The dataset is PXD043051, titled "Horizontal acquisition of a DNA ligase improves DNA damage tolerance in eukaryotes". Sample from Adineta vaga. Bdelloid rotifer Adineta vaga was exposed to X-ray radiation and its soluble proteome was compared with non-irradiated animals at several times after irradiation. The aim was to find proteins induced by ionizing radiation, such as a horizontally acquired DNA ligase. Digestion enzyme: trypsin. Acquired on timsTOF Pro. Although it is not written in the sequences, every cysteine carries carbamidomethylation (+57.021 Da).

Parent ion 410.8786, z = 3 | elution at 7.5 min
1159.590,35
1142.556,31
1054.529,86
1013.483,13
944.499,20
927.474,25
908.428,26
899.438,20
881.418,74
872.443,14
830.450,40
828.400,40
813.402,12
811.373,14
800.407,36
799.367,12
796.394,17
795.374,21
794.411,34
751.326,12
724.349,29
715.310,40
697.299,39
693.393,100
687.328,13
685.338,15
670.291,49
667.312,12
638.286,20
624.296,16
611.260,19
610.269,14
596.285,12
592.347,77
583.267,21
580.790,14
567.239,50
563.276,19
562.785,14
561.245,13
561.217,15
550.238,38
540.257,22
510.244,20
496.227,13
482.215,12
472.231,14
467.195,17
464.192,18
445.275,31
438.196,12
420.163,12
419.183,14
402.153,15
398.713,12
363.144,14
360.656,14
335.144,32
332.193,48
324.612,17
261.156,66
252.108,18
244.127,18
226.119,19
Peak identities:
261.156  y2
332.193  y3
445.275  y4
592.347  y5
693.393  y6
830.450  y7
944.499  y8
899.438  b8
244.127  y2-NH3
927.474  y8-NH3
881.418  b8-H2O
Interpretation: SAQNHTFIANK - very strong, 99%
Formula: C53H83N17O17
Calculated monoisotopic mass: 1229.6153 Da
Error: -1.1 ppm
Share of listed intensity explained: 31%
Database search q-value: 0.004
Observed mass: 1229.614 Da
Residues the ladder does not order: S1-Q3, N10-K11